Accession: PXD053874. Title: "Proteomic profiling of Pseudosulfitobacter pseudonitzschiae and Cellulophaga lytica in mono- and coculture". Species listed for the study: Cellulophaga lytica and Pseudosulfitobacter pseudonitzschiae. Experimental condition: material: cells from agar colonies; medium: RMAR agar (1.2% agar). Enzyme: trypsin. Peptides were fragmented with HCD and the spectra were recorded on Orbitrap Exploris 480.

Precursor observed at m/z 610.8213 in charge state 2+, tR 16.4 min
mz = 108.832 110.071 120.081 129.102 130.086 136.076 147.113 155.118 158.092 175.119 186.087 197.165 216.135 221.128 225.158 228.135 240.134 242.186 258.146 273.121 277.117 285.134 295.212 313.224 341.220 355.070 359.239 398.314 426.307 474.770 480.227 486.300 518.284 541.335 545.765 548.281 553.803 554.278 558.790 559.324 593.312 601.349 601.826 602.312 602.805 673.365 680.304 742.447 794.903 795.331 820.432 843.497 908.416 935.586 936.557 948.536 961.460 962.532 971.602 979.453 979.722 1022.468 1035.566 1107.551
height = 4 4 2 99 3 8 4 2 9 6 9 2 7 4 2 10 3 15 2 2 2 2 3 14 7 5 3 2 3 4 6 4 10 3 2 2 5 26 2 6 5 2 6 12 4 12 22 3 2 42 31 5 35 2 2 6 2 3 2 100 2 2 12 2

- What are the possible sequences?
  NASKFNAEALR, 90%

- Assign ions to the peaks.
  120.081 [imm(F)] | 158.092 [a2] | 175.119 [y1] | 186.087 [b2] | 273.121 [b3] | 359.239 [y3] | 474.770 [y8++] | 518.284 [y9++] | 548.281 [b5] | 553.803 [y10++] | 559.324 [y5] | 601.826 [precursor-H2O++] | 602.312 [precursor-NH3++] | 673.365 [y6] | 820.432 [y7] | 948.536 [y8] | 1035.566 [y9]

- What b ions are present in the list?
  b2, b3 and b5.

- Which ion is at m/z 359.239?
  The peak at m/z 359.239 is y3: the last 3 residues (ALR), charge 1+.